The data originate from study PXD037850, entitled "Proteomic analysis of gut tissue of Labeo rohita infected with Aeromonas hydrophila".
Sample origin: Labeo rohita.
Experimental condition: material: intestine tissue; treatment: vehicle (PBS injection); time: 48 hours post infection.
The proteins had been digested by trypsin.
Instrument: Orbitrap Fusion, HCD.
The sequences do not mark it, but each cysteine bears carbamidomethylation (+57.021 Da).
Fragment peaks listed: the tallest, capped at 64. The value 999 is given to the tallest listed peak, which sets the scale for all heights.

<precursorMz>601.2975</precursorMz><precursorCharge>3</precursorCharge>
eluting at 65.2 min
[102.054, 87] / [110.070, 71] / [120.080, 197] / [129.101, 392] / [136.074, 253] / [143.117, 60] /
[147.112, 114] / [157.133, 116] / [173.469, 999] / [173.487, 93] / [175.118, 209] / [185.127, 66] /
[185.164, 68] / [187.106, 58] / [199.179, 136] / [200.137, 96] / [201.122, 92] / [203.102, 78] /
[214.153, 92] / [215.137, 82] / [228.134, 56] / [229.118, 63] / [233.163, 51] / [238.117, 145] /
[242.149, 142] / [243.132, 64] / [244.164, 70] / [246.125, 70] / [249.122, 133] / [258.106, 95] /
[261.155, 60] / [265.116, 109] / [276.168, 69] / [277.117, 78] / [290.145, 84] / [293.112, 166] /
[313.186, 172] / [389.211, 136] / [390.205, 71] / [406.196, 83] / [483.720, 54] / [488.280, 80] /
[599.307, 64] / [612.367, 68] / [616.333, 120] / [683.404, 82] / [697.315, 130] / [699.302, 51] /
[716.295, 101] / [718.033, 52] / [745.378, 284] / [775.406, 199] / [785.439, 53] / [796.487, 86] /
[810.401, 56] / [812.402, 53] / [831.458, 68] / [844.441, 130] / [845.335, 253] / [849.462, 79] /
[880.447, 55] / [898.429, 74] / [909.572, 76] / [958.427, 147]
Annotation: {"102.054": "imm E", "110.070": "imm H", "136.074": "imm Y", "175.118": "y1", "258.106": "internal-EGA", "290.145": "y2", "389.211": "y3", "488.280": "y4", "599.307": "y5-NH3", "616.333": "y5", "716.295": "b7", "745.378": "y6", "844.441": "y7", "845.335": "b8", "958.427": "b9"}
Best candidate: GHYTEGAELVEQVVDR (confidence 99%)
PTMs: none; Molecular formula: C77H120N22O28; Mass error: +3.6 ppm; Intensity explained: 27%; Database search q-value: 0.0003; Observed mass: 1800.871 Da; Order taken from the database: G1-A7